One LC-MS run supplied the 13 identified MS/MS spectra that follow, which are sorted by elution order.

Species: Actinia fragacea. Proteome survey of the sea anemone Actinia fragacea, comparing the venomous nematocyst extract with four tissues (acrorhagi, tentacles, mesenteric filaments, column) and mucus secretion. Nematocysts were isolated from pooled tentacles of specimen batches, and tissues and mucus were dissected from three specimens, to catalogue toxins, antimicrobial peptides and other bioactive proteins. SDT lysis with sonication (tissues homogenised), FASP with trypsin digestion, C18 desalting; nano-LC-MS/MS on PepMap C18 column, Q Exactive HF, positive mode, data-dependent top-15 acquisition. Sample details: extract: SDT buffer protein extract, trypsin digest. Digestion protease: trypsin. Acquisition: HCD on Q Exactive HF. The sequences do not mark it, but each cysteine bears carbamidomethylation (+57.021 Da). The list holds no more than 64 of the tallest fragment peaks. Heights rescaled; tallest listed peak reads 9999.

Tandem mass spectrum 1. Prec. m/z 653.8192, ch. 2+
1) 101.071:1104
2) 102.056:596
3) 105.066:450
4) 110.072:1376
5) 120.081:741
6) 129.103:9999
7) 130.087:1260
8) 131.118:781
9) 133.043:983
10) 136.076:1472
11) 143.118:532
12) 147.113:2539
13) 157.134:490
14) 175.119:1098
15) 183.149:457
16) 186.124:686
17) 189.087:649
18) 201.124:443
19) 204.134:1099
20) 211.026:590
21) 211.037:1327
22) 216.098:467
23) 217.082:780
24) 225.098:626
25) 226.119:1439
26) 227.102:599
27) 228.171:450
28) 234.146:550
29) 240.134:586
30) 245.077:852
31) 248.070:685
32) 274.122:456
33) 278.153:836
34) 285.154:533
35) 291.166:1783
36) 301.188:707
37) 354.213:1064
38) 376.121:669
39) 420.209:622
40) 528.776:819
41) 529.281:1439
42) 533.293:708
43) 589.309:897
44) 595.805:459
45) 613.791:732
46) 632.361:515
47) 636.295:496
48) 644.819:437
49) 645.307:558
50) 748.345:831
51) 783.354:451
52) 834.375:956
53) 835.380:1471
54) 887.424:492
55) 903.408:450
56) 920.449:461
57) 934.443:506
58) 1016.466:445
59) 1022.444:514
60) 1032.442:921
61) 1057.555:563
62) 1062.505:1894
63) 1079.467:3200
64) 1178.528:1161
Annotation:
y1 +K 147.11
y2 +G 204.13
y3 +S 291.17
y4 +E 420.21
y5 +L 533.29
y6 +V 632.36
y9 +CDD 1022.44
y10 +G 1079.47
y11 +V 1178.53
b2 +KV 228.17
b8 887.42
b9 +E 1016.47
y1-H2O 129.10
y1-NH3 130.09
y2-H2O 186.12
parent-H2O^2 644.82
parent-NH3^2 645.31
immonium E 102.06
immonium C(cam) 133.04
Candidate: KVGCDDVLESGK
Confidence: 0.99
Precursor error: +0.3 ppm

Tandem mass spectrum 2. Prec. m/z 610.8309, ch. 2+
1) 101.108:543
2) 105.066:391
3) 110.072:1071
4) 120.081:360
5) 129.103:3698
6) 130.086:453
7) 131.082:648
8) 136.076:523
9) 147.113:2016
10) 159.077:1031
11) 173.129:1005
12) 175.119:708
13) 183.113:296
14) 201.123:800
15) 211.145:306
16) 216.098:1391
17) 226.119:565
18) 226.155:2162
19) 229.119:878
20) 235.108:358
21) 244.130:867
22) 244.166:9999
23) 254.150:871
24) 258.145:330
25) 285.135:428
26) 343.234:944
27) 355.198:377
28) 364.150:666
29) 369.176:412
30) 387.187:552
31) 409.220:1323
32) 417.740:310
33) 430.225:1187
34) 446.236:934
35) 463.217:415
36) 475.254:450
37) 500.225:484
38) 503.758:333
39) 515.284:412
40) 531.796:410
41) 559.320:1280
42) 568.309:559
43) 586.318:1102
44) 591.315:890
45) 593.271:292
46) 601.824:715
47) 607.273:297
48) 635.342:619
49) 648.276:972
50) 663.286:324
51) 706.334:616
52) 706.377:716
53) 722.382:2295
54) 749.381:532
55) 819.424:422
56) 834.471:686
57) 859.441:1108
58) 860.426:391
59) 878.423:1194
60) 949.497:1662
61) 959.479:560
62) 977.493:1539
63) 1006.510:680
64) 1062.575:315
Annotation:
y1 +K 147.11
y2 +P 244.17
y3 +V 343.23
y5 +YE 635.34
y6 +A 706.38
y7 +K 834.47
y7^2 417.74
y8 +D 949.50
y8^2 475.25
y9 +I 1062.58
y9^2 531.80
b2 +GT 159.08
b4 +ID 387.19
b5 +K 515.28
b5^2 258.15
b6 +A 586.32
b7 +Y 749.38
b8 +E 878.42
b9 +V 977.49
y1-H2O 129.10
y1-NH3 130.09
y2-H2O 226.16
b3-H2O 254.15
b4-H2O 369.18
b6-H2O 568.31
b9-H2O 959.48
a2 131.08
parent-H2O^2 601.82
int. ID-CO 201.12
int. ID 229.12
int. AY 235.11
int. DK 244.13
int. AYE 364.15
int. AYEV 463.22
immonium K 101.11
immonium Y 136.08
Candidate: GTIDKAYEVPK
Confidence: 0.99
Precursor error: +2.0 ppm

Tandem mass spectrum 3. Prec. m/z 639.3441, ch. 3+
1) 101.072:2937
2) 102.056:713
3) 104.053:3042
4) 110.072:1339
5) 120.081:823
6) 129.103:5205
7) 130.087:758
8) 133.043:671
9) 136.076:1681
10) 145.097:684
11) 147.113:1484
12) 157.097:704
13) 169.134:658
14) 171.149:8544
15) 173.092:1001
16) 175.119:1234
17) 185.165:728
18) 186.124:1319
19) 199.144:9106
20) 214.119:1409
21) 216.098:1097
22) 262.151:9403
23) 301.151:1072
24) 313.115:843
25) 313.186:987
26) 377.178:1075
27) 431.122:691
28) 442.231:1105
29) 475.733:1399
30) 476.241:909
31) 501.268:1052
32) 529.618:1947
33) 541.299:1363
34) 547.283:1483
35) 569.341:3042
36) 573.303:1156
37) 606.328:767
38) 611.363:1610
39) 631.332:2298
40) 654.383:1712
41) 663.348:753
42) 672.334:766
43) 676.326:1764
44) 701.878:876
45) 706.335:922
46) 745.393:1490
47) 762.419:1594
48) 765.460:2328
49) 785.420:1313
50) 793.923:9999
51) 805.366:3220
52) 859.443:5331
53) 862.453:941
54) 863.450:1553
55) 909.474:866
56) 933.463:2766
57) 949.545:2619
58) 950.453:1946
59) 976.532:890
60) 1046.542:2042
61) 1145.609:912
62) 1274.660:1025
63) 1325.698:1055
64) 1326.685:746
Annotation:
y1 +R 175.12
y2 +S 262.15
y3 +D 377.18
y4 +V 476.24
y5 +A 547.28
y6 +E 676.33
y7 +E 805.37
y8 +K 933.46
y9 +I 1046.54
y10 +V 1145.61
y10^2 573.30
y11 +E 1274.66
y12^2 +K 701.88
y13^2 +S 745.39
y14^2 +P 793.92
y14^3 529.62
y15^2 +M 859.44
b2 +VV 199.14
y14-NH3^2 785.42
b16-H2O^2 862.45
a2 171.15
int. PSK 313.19
int. PSKE 442.23
int. PSKEV 541.30
int. PSKEVI 654.38
immonium E 102.06
immonium M 104.05
Candidate: VVMPSKEVIKEEAVDSR
Confidence: 0.99
Precursor error: +1.0 ppm

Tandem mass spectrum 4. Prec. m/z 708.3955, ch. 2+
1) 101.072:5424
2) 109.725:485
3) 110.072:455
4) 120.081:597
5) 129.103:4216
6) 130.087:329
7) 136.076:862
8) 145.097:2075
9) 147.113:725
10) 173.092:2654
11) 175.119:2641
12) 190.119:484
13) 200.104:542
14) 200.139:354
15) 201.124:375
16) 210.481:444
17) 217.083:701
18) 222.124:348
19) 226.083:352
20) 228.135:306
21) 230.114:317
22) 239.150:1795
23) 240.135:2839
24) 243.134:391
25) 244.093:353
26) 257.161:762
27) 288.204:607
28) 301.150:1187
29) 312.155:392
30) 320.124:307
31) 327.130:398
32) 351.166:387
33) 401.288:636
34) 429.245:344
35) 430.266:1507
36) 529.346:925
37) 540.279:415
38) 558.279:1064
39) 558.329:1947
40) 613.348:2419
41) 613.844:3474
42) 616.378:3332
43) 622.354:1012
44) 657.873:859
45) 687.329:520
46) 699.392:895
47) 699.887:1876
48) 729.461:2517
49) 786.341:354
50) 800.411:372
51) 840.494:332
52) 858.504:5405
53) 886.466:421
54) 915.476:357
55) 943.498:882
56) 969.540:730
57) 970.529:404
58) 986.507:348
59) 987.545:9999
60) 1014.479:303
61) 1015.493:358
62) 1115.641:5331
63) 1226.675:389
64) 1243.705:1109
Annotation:
y1 +R 175.12
y2 +I 288.20
y3 +L 401.29
y4 +Q 529.35
y5 +S 616.38
y6 +L 729.46
y7 +E 858.50
y8 +E 987.55
y9 +K 1115.64
y9^2 558.33
y10 +Q 1243.71
y10^2 622.35
y11^2 +A 657.87
b2 +TA 173.09
b3 +Q 301.15
b4 +K 429.25
b6 +EE 687.33
b7 +L 800.41
y7-H2O 840.49
y8-H2O 969.54
y8-NH3 970.53
y10-NH3 1226.68
y10-H2O^2 613.35
y10-NH3^2 613.84
b5-H2O 540.28
a2 145.10
parent-H2O^2 699.39
parent-NH3^2 699.89
int. AQ 200.10
int. LS 201.12
int. EL 243.13
int. QK 257.16
immonium Q 101.07
Candidate: TAQKEELSQLIR
Confidence: 0.99
Precursor error: -1.1 ppm

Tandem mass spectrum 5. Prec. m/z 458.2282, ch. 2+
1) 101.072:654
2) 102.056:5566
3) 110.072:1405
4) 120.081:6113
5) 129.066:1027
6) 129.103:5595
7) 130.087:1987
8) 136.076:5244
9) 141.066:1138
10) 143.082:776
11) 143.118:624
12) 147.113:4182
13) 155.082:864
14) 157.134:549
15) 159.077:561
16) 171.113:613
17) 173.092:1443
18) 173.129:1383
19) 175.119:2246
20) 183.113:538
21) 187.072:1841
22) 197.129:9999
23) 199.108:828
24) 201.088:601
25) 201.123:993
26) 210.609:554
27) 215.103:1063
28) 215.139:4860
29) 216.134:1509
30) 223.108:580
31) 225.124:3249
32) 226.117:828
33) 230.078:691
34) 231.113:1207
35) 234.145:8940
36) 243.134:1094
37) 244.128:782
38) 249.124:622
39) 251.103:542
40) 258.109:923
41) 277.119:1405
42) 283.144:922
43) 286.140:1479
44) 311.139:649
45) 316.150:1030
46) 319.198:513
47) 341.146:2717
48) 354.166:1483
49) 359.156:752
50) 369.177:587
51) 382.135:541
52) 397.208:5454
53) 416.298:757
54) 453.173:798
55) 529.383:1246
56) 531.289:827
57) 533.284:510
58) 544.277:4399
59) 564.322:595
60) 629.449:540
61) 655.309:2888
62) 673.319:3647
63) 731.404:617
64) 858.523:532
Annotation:
y1 +K 147.11
y2 +S 234.15
y3 +Y 397.21
y4 +F 544.28
y5 +E 673.32
b2 +EL 243.13
y1-H2O 129.10
y1-NH3 130.09
y2-H2O 216.13
y5-H2O 655.31
b2-H2O 225.12
b3-H2O 354.17
a1 102.06
a2 215.14
int. YS-CO 223.11
int. EF-CO 249.12
int. YS 251.10
int. EF 277.12
int. FY-CO 283.14
int. FY 311.14
immonium F 120.08
immonium Y 136.08
Candidate: ELEFYSK
Confidence: 0.99
Precursor error: +3.6 ppm

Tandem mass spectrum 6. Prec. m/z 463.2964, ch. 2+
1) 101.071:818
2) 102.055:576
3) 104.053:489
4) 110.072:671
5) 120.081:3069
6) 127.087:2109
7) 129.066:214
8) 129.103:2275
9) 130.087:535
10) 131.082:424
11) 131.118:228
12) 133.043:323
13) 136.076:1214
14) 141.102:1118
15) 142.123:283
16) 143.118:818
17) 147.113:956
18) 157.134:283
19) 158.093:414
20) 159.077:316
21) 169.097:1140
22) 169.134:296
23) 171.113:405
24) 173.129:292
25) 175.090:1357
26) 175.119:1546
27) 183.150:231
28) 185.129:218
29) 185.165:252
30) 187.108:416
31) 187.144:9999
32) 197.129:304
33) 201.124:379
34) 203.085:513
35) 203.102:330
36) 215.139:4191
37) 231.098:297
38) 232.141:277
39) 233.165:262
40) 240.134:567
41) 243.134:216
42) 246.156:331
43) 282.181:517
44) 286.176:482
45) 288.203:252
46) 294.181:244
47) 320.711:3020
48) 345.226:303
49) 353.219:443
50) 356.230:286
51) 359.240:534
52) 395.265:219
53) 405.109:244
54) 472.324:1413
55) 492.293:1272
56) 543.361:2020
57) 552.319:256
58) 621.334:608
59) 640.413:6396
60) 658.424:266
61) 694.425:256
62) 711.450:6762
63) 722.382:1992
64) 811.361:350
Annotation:
y1 +R 175.12
y2 +A 246.16
y3 +I 359.24
y4 +L 472.32
y5 +A 543.36
y6 +P 640.41
y6^2 320.71
y7 +A 711.45
y7^2 356.23
b2 +TI 215.14
b3 +A 286.18
y1-NH3 158.09
y7-NH3 694.43
b2-H2O 197.13
a2 187.14
int. AP-CO 141.10
int. IA-CO 157.13
int. AP 169.10
int. IA 185.13
int. APA 240.13
int. IAP 282.18
int. IAPA 353.22
int. PALI 395.27
Candidate: TIAPALIAR
Confidence: 0.99
Precursor error: +2.8 ppm

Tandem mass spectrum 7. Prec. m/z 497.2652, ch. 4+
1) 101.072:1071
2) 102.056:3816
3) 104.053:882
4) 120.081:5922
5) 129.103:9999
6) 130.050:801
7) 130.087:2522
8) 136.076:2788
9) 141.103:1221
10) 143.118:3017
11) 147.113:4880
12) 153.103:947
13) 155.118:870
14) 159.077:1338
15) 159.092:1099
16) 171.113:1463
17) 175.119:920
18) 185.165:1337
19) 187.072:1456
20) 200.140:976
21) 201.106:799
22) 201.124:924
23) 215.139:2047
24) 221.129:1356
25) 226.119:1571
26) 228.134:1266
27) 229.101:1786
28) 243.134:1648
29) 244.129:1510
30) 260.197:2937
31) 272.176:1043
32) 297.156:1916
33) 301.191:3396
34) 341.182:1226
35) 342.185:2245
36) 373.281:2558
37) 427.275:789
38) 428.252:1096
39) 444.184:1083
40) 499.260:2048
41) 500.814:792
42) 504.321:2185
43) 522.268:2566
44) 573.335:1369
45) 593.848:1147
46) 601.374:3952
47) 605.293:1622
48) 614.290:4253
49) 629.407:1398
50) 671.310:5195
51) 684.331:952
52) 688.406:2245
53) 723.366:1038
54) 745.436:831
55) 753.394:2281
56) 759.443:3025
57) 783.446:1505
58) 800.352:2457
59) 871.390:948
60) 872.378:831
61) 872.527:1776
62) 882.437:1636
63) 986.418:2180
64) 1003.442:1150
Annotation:
y1 +K 147.11
y2 +L 260.20
y3 +L 373.28
y4 +M 504.32
y5 +P 601.37
y5^2 301.19
y6 +S 688.41
y7 +A 759.44
y8 +L 872.53
y9^2 +K 500.81
y11^2 +AD 593.85
b2 +AV 171.11
b5 +RGD 499.26
b6 +D 614.29
b7 +G 671.31
b8 +E 800.35
b9 +A 871.39
b10 +D 986.42
y1-H2O 129.10
y1-NH3 130.09
y8-NH3^2 428.25
b2-H2O 153.10
b12-H2O^2 605.29
b14-H2O^2 684.33
a2 143.12
int. AS 159.08
int. GE 187.07
int. PM-CO 201.11
int. PM 229.10
int. DK 244.13
int. PML 342.19
int. RGDD 444.18
immonium E 102.06
immonium M 104.05
Candidate: AVRGDDGEADKLASPMLLK
Confidence: 0.99
Precursor error: +3.3 ppm

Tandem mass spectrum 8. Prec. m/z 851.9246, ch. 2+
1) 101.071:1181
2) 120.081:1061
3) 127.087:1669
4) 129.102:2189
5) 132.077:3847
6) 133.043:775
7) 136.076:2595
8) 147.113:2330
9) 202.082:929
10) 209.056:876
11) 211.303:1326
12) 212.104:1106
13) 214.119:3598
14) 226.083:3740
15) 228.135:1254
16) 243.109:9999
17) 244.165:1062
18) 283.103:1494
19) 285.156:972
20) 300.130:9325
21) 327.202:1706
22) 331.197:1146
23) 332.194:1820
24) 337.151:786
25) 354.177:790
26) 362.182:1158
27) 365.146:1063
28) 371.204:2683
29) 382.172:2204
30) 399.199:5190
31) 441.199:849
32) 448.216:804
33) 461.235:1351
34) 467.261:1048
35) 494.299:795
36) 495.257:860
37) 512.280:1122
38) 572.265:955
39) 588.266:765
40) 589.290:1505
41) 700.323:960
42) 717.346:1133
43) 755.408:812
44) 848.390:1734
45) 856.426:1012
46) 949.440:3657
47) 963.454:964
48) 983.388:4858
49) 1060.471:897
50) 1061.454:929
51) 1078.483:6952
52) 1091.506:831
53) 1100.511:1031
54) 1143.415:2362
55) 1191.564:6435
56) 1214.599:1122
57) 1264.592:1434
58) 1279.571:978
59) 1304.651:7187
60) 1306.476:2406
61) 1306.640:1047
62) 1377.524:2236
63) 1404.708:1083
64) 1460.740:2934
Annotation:
y1 +K 147.11
y3 +NA 332.19
y4 +E 461.24
y5 +Q 589.29
y6 +Q 717.35
y7 +M 848.39
y8 +T 949.44
y9 +E 1078.48
y10 +I 1191.56
y11 +L 1304.65
y13 +GV 1460.74
b2 +NQ 243.11
b3 +G 300.13
b4 +V 399.20
b5 +L 512.28
y1-H2O 129.10
y5-NH3 572.27
y6-NH3 700.32
y9-H2O 1060.47
y9-NH3 1061.45
b2-NH3 226.08
b3-NH3 283.10
b4-NH3 382.17
b5-NH3 495.26
a4 371.20
int. QGV 285.16
immonium Q 101.07
Candidate: NQGVLIETMQQENAK
Confidence: 0.99
Precursor error: -0.5 ppm

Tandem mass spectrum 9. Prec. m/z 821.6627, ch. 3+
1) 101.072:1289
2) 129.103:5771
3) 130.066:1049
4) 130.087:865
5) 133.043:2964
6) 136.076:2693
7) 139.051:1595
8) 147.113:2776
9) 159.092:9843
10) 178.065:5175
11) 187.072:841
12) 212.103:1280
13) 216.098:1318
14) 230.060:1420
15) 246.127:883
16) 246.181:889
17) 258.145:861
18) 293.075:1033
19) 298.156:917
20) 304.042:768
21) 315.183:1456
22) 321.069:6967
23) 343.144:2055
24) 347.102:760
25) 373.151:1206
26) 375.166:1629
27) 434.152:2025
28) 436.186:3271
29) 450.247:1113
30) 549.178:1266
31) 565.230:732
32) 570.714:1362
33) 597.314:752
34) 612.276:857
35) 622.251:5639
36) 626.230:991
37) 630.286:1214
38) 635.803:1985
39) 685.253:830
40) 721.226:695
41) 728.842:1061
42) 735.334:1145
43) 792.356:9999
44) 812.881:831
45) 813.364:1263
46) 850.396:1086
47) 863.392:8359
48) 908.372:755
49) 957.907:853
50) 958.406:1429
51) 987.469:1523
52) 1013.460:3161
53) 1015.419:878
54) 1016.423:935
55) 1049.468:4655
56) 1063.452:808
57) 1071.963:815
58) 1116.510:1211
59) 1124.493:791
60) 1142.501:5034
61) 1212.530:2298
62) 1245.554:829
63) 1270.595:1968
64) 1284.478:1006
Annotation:
y1 +K 147.11
y3 +CE 436.19
y4 +E 565.23
y5 +G 622.25
y6 +I 735.33
y7 +G 792.36
y8 +A 863.39
y9 +W 1049.47
y10 +Y 1212.53
y16^2 957.91
y17^2 +D 1015.42
y18^2 +I 1071.96
b2 +CC 321.07
b3 +I 434.15
b4 +D 549.18
b6 +GD 721.23
b10^2 626.23
y1-H2O 129.10
y1-NH3 130.09
y2-H2O 258.15
y2-NH3^2 130.07
y18-NH3^2 1063.45
a1 133.04
a2 293.08
int. GE 187.07
int. GEC 347.10
immonium Q 101.07
immonium Y 136.08
immonium W 159.09
y16^2 13C 958.41
Candidate: CCIDGDKNCQYWAGIGECEK
Confidence: 0.90
Precursor error: -3.9 ppm

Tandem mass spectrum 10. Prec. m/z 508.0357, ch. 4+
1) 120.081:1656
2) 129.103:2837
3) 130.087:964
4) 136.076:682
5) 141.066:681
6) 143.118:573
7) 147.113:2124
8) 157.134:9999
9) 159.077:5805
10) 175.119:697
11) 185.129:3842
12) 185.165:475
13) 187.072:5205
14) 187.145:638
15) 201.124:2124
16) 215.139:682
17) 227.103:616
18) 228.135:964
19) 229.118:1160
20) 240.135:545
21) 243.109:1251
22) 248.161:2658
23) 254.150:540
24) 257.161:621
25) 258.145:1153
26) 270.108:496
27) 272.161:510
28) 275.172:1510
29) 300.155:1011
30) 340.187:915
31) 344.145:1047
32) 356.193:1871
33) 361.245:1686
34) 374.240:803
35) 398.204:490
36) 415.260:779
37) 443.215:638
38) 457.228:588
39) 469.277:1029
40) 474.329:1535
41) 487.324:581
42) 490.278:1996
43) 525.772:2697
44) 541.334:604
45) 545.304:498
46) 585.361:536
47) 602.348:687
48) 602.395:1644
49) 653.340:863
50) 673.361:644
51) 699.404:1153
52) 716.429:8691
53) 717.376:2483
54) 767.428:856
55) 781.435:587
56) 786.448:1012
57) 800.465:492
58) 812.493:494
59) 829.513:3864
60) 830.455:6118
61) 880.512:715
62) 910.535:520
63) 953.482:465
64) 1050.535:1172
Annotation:
y1 +R 175.12
y4 +PFA 490.28
y5 +Y 653.34
y6 +K 781.44
y8 +GD 953.48
y9 +P 1050.54
y9^2 525.77
b3 +VAE 300.16
b5 +KL 541.33
b7 +PE 767.43
b8 +I 880.51
a2 143.12
a3 272.16
immonium F 120.08
immonium Y 136.08
Candidate: VAEKLPEIVPGDKYPFAR
Confidence: 0.90
Precursor error: +4.6 ppm
Likely co-fragmented peptide: DALNQLLTK, 2+, precursor 508.29. Ions: y1 147.11, b2 187.07, y2 248.16, y3 361.25, y4 474.33, y6 716.43, y7 829.51

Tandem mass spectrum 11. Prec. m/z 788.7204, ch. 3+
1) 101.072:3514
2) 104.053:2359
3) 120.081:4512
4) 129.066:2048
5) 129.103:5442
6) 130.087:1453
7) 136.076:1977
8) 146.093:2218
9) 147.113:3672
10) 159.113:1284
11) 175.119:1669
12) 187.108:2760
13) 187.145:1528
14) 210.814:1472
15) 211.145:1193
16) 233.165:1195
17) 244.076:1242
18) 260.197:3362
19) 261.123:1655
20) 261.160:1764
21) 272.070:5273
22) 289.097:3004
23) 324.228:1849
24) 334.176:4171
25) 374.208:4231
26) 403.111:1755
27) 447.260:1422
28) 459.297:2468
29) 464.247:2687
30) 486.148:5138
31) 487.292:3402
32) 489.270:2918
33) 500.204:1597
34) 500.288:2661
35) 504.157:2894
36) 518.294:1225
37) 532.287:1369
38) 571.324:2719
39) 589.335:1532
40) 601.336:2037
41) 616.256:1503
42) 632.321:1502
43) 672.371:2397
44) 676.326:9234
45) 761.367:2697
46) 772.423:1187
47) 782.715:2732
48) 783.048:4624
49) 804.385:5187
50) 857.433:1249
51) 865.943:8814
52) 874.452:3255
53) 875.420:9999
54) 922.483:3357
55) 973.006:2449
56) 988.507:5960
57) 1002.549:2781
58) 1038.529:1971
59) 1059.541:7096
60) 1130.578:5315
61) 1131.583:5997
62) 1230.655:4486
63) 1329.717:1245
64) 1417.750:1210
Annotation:
y1 +K 147.11
y2 +L 260.20
y5 +NEE 632.32
y6 +E 761.37
y7 +I 874.45
y8 +K 1002.55
y9 +E 1131.58
y10 +V 1230.66
y11 +V 1329.72
y15^2 865.94
y16^2 +I 922.48
y17^2 +T 973.01
y18^2 +M 1038.53
b2 +QC 289.10
y1-H2O 129.10
y1-NH3 130.09
y7-NH3 857.43
b2-NH3 272.07
b3-NH3 403.11
b4-NH3 504.16
b5-H2O 616.26
a1 101.07
parent-H2O^3 782.72
parent-NH3^3 783.05
immonium M 104.05
Candidate: QCMTIGEQSVVEKIENEELK
Confidence: 0.99
Precursor error: +1.9 ppm

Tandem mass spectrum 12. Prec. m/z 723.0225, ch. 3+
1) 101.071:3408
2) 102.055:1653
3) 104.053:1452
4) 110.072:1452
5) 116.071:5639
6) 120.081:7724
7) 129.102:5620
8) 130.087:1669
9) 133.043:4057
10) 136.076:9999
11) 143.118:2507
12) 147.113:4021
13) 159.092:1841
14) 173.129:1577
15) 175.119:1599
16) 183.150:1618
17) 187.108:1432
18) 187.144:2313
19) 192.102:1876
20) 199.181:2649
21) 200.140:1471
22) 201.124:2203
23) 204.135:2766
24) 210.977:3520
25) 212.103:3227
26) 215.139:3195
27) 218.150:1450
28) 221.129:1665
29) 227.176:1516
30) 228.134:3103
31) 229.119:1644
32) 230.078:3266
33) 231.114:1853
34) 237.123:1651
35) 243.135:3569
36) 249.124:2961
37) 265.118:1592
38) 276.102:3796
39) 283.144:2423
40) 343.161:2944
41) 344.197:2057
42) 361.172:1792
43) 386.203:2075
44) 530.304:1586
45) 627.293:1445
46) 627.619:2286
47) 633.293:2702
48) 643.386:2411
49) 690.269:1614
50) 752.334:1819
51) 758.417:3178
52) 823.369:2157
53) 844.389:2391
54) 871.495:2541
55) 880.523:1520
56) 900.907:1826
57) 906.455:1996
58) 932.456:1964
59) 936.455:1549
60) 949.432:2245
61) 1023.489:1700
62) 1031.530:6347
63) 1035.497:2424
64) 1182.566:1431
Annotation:
y1 +K 147.11
y2 +G 204.14
y9 932.46
y16^2 900.91
y17^2 +P 949.43
y17^3 633.29
y1-NH3 130.09
y2-NH3 187.11
y8-NH3 844.39
a2 129.10
int. PNTDFD 690.27
immonium H 110.07
immonium F 120.08
immonium Y 136.08
Candidate: VGLPNTDFDYLANHSYGVGK
Confidence: 0.90
Precursor error: +3.5 ppm

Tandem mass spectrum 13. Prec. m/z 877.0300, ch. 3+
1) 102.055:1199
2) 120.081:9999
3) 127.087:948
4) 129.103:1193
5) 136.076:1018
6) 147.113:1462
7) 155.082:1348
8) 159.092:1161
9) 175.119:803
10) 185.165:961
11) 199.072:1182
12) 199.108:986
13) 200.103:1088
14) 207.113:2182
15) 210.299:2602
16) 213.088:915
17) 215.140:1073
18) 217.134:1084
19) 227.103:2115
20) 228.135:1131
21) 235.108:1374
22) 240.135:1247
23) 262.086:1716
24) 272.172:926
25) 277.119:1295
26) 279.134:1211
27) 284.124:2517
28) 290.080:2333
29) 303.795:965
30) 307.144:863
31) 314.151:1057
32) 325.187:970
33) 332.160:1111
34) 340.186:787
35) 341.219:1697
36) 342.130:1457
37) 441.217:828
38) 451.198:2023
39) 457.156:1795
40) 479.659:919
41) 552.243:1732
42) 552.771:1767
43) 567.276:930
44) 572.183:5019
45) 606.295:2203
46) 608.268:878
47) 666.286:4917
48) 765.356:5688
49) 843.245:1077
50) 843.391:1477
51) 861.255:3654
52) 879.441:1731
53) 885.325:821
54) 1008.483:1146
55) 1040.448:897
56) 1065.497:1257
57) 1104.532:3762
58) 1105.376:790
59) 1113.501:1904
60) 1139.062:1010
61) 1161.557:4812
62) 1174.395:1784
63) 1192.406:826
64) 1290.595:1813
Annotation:
y1 +K 147.11
y2 +C 307.14
y4 +SG 451.20
y5 +T 552.24
y6 +N 666.29
y7 +V 765.36
y10 +PEI 1104.53
y10^2 552.77
y11 +G 1161.56
y12 +E 1290.60
b2 +CE 290.08
b7 861.26
b9 +PF 1105.38
b10 +S 1192.41
y1-H2O 129.10
b7-H2O 843.25
b10-H2O 1174.40
a2 262.09
int. GP-CO 127.09
int. GP 155.08
int. EP-CO 199.11
int. FS-CO 207.11
int. PD 213.09
int. EP 227.10
int. FS 235.11
int. FE 277.12
int. EGP 284.12
int. PFS-H2O 314.15
int. PFS 332.16
int. PEI 340.19
int. EPD 342.13
int. PDED 457.16
int. PDEDD 572.18
int. PFSFE 608.27
immonium E 102.06
immonium F 120.08
Candidate: CEPDEDDPFSFEGPEIVNTSGCK
Confidence: 0.99
Precursor error: +1.9 ppm